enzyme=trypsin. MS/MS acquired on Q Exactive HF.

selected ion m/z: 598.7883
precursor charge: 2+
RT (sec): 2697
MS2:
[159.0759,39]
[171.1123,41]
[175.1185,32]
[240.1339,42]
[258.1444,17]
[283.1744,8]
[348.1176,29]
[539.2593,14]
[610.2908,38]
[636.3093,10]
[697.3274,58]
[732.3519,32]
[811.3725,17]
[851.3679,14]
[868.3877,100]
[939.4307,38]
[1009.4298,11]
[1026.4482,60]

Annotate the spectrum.
159.0759  internal SA
171.1123  b2
175.1185  y1
240.1339  b3-18
258.1444  b3
539.2593  y4
610.2908  y5
697.3274  y6
811.3725  y7
851.3679  y8-17
868.3877  y8
939.4307  y9
1009.4298  y10-17
1026.4482  y10

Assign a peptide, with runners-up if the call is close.
1. GISAGNSANSYR, confident, 99%